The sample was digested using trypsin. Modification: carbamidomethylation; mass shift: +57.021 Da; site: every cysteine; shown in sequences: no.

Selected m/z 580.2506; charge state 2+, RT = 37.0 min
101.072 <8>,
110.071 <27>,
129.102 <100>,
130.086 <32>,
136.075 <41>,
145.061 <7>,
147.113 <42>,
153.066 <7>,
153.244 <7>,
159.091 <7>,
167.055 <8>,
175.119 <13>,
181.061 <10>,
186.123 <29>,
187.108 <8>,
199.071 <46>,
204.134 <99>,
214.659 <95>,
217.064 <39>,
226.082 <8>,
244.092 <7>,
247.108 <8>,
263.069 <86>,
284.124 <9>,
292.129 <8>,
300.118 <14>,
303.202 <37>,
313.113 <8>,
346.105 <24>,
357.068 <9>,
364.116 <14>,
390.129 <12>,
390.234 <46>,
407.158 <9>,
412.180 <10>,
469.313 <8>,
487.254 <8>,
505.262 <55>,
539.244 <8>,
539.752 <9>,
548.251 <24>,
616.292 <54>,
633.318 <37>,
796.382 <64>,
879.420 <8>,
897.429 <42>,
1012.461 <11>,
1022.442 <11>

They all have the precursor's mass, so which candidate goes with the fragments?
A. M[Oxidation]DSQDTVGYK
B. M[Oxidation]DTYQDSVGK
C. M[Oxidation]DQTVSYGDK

B fits best. Matched fragment ions of the b and y series: 4 for A, 11 for B and 4 for C.

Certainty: very strong, 99%
Peaks accounted for: Imm-Q at 101.07; y1-H2O at 129.10; y1-NH3 at 130.09; Imm-Y at 136.08; y1 at 147.11; y2-H2O at 186.12; y2-NH3 at 187.11; b2-CH4SO at 199.07; y2 at 204.13; internal QD at 244.09; b2 at 263.07; internal YQ at 292.13; b3-CH4SO at 300.12; y3 at 303.20; b3-H2O at 346.11; b3 at 364.12; y4 at 390.23; internal YQD at 407.16; y5-H2O at 487.25; y5 at 505.26; precursor-CH4SO++ at 548.25; y6-NH3 at 616.29; y6 at 633.32; y7 at 796.38; y8-H2O at 879.42; y8 at 897.43; y9 at 1012.46